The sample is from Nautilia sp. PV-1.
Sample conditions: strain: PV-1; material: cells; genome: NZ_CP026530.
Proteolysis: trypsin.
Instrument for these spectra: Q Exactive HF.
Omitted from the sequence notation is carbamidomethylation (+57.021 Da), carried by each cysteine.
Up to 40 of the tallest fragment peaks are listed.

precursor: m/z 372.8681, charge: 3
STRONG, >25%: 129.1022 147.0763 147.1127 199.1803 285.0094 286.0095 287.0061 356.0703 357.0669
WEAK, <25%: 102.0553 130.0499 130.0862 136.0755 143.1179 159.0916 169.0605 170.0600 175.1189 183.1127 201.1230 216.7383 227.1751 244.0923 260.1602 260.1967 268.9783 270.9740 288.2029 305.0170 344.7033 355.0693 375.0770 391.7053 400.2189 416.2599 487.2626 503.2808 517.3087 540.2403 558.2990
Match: EGLEGKNEIK
Chance of being right: 90%
Monoisotopic mass: 1115.5823 Da | Error: +0.2 ppm | Backbone bonds with an ion: 4 of 9 | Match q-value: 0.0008 | Source protein: Delta-aminolevulinic acid dehydratase (hemB, B9L8M2) | Neutral mass: 1115.582 Da
Matched peaks: y1 = 147.1127, y2 = 260.1967, y4 = 503.2808, y6++ = 344.7033, y1-H2O = 129.1022, y1-NH3 = 130.0862, y7-H2O++ = 400.2189, b2-H2O = 169.0605, a1 = 102.0553